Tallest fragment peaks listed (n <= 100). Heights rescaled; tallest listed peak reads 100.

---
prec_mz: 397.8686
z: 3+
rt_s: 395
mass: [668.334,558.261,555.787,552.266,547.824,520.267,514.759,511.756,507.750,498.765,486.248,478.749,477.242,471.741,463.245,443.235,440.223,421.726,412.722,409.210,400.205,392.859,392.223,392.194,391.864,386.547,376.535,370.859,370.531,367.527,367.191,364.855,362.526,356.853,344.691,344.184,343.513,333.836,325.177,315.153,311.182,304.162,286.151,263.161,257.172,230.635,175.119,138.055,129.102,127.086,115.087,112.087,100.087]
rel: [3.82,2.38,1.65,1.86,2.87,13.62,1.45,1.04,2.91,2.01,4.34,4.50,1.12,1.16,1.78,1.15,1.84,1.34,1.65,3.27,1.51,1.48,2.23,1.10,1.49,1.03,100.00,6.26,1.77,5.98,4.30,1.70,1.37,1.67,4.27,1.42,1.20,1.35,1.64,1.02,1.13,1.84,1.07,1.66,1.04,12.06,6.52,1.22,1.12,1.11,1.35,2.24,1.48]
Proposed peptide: AM(+15.99)RELDRER
Confidence in the match: very strong
Modifications: oxidation on M2; Molecular formula: C46H82N18O17S; Theoretical neutral mass: 1190.5826 Da; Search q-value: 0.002; Protein: Charged multivesicular body protein 2a (CHMP2A, O43633); Position in protein: 25-33; Organism: Homo sapiens; Observed mass: 1190.584 Da; Order taken from the database: A1-M2, L5-D6
What each peak is: 112.087 immonium R-NH3 | 175.119 y1 | 230.635 y3²⁺ | 286.151 y2-H2O | 304.162 y2 | 311.182 b3-CH4SO | 325.177 y7³⁺ | 344.691 y5²⁺ | 376.535 parent-CH4SO³⁺ | 391.864 parent-H2O³⁺ | 392.194 parent-NH3³⁺ | 400.205 y6-H2O²⁺ | 409.210 y6²⁺ | 440.223 b4-CH4SO | 443.235 y3-NH3 | 478.749 y7-NH3²⁺ | 552.266 y8-NH3²⁺ | 558.261 y4-NH3 | 668.334 b6-CH4SO

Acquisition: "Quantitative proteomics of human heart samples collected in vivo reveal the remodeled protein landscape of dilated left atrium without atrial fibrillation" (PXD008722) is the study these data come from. Sample source (organism): Homo sapiens. Conditions of this sample: material: right atrium biopsy; clinical group: mitral valve regurgitation; fraction: 1. Cleaved with trypsin. Mass spectrometer: Q Exactive. Fragmentation method: HCD.